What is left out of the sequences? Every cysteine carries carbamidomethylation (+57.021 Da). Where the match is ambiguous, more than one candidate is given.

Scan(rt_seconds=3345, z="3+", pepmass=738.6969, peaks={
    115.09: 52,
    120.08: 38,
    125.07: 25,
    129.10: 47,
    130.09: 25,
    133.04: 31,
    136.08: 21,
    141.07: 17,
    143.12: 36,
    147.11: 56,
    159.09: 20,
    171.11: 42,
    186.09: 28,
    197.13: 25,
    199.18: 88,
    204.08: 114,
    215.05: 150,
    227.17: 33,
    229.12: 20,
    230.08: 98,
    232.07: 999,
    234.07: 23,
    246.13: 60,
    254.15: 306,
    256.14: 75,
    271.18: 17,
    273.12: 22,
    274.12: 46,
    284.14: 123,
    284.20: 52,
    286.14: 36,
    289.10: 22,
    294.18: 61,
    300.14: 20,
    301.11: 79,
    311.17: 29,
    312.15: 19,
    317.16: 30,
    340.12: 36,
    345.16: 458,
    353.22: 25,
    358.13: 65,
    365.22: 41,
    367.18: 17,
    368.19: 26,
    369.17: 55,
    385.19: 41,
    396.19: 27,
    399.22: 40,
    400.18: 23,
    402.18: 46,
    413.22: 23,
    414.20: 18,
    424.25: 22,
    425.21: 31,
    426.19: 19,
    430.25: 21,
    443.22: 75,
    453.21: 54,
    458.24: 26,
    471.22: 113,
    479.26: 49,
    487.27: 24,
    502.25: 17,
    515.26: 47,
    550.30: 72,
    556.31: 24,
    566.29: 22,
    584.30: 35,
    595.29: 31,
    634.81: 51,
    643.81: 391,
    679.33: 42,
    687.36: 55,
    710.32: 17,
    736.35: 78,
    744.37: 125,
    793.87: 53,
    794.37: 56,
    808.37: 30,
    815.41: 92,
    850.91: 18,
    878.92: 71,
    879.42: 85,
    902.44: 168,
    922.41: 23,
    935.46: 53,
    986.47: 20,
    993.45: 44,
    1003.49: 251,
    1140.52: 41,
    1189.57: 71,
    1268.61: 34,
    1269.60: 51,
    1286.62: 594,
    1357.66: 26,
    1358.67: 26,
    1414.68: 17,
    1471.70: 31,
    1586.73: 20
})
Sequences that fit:
* ACIIGLDGGAPWTSAGHANAFK (confident)
Monoisotopic mass: 2213.0688 Da | Matched intensity: 77% | Bonds covered: 20 of 21 | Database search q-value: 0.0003 | Protein: Profilin (LOC116295971, A0A6P8HWP0) | Observed mass: 2213.069 Da | Order not shown by the fragments: A1-C2
Ion assignments: 120.08: immonium F, 129.10: y1-H2O, 130.09: y1-NH3, 133.04: immonium C(cam), 143.12: int IG-CO, 147.11: y1, 159.09: immonium W, 171.11: int IG, 186.09: int AN, 199.18: int II-CO, 204.08: a2, 227.17: int II, 229.12: int LD, 230.08: int DGG, 232.07: b2, 246.13: int CI-CO, 256.14: int PW-CO, 274.12: int CI, 284.14: int PW, 284.20: int IIG, 286.14: int GLD, 294.18: y2, 301.11: int DGGA, 317.16: a3, 345.16: b3, 365.22: y3, 367.18: int PWT-H2O, 385.19: int PWT, 399.22: int IGLD, 430.25: a4, 458.24: b4, 479.26: y4, 487.27: a5, 502.25: y10^2, 515.26: b5, 550.30: y5, 595.29: y11^2, 634.81: y12-H2O^2, 643.81: y12^2, 679.33: y13^2, 687.36: y6, 736.35: y15^2, 744.37: y7, 793.87: y16^2, 794.37: y16^2 M+1, 815.41: y8, 878.92: y18^2, 879.42: y18^2 M+1, 902.44: y9, 935.46: y19^2, 986.47: y10-NH3, 1003.49: y10, 1189.57: y11, 1268.61: y12-H2O, 1269.60: y12-NH3, 1286.62: y12, 1357.66: y13, 1358.67: y13 M+1, 1414.68: y14, 1471.70: y15, 1586.73: y16

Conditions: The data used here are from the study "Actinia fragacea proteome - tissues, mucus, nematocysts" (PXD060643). Organism(s): Actinia fragacea. Conditions of this sample: extract: SDT buffer protein extract, trypsin digest. Cleaved with trypsin. Tandem mass spectra were obtained on Q Exactive HF.